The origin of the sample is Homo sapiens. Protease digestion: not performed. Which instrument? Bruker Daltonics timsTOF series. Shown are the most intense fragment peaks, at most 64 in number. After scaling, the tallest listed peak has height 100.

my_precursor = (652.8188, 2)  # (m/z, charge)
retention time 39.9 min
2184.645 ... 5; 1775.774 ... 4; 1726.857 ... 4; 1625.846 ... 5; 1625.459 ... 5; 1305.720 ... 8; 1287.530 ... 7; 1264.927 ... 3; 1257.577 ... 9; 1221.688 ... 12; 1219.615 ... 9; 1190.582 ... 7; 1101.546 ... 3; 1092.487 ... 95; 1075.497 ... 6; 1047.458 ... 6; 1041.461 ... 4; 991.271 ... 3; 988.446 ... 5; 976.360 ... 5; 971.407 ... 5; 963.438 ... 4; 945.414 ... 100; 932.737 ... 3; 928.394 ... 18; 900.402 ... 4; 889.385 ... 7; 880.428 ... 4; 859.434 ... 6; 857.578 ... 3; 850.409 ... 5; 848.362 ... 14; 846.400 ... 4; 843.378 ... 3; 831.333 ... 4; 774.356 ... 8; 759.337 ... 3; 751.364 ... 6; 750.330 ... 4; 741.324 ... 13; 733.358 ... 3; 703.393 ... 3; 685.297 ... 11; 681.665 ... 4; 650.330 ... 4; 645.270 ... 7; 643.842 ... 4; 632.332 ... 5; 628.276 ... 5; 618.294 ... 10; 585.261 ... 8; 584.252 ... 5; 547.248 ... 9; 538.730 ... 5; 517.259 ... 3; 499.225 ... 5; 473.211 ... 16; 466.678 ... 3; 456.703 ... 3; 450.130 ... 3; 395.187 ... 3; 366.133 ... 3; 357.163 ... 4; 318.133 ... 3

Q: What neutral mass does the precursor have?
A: It comes to 1303.623 Da, via (m/z − 1.00728) × 2.

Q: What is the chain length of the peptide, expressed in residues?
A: It has 10 residues.

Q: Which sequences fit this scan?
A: {"LVFPYTHQNW": "confident"}

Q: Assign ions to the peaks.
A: 473.211 y7++, 499.225 internal-PYTH, 584.252 y4, 685.297 y5, 741.324 internal-PYTHQN, 831.333 y6-NH3, 848.362 y6, 928.394 y7-NH3, 945.414 y7, 1092.487 y8

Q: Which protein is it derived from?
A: Protein YIF1A (YIF1A, O95070), residues 109 to 118.

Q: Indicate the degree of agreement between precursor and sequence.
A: The mass error is -9.1 ppm, as the calculated m/z is 652.8248.

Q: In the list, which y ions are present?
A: y4, y5, y6, y7 and y8.